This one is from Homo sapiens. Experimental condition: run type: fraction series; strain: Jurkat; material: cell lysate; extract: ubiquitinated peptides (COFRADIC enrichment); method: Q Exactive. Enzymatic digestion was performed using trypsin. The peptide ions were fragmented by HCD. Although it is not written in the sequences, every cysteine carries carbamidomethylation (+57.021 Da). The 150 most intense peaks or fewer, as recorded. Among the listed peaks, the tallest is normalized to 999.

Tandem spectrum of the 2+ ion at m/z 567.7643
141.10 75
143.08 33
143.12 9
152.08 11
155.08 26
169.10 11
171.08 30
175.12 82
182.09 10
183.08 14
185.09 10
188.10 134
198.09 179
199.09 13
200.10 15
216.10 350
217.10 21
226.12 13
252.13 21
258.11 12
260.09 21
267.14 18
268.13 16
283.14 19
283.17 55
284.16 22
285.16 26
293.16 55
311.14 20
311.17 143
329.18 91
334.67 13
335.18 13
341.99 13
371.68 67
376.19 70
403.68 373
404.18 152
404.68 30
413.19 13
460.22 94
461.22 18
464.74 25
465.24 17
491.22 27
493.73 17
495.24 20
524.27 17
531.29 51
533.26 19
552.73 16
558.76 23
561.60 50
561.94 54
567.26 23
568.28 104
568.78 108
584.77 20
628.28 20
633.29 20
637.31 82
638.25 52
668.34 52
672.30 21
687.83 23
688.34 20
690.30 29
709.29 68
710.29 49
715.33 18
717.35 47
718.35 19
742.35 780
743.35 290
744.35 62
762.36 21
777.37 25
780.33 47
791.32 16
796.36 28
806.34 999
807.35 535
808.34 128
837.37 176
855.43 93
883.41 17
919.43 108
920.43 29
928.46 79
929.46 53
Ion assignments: 141.10 internal PA-CO, 169.10 internal PA, 175.12 y1, 188.10 a2, 198.09 b2-H2O, 199.09 b2-H2O iso1, 216.10 b2, 217.10 b2 iso1, 311.17 b3-H2O, 329.18 b3, 371.68 y7-CH4SO++, 376.19 y3, 403.68 y7++, 404.18 y7++ iso1, 404.68 y7++ iso2, 460.22 y8++, 491.22 y4, 558.76 precursor-H2O++, 638.25 y5, 709.29 y6, 710.29 y6 iso1, 742.35 y7-CH4SO, 743.35 y7-CH4SO iso1, 744.35 y7-CH4SO iso2, 806.34 y7, 807.35 y7 iso1, 808.34 y7 iso2, 855.43 y8-CH4SO, 919.43 y8, 920.43 y8 iso1
Assignment: NTLPAM(ox)DNSR
How sure: very high
Modifications: oxidation on M6
Molecular formula: C44H75N15O18S
Monoisotopic mass: 1133.5135 Da
Matched intensity: 73%
Bonds covered: 7 of 9
Taxon: Homo sapiens